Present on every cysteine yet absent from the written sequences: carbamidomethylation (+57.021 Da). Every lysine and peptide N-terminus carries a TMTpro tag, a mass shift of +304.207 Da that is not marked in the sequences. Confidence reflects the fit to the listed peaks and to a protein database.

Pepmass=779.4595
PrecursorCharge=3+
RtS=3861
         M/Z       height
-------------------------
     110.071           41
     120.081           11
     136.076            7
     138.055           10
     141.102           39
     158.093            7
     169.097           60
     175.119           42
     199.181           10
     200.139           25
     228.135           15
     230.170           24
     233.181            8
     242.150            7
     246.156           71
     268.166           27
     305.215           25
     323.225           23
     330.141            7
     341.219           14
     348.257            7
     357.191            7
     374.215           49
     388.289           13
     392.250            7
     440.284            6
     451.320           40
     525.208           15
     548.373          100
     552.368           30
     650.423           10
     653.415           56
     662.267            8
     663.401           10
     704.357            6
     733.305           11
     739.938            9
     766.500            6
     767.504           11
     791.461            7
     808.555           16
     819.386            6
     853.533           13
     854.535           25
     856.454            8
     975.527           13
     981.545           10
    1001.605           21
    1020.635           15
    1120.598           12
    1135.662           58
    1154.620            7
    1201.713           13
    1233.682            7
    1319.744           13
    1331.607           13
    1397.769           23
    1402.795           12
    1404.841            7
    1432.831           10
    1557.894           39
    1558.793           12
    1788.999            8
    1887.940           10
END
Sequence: AKPDDPSLLQDPK
Assignment confidence: confident
Competing matches: none
PTMs: only the fixed ones; Share of listed intensity explained: 26%; Bond coverage: 9 of 12; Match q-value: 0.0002; Stretches of unproven order: A1-K2, P3-D4, P6-S7
Assigned peaks: 451.320 is y1 +K, 548.373 is y2 +P, 663.401 is y3 +D, 791.461 is y4 +Q, 1201.713 is y8, 808.555 is b2 +AK, 1020.635 is b4 +PD, 1135.662 is b5 +D, 1319.744 is b7 +PS, 1432.831 is b8 +L, 1788.999 is b11 +LQD, 348.257 is a1, 1404.841 is a8, 305.215 is cleaved tag

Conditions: Organism: Rattus norvegicus. Conditions of this sample: material: hippocampus; time: young adult (8 weeks old at start); tmt mix: ethanol gavage and water gavage rats; fraction: 2. enzyme=trypsin. Run on Q Exactive HF.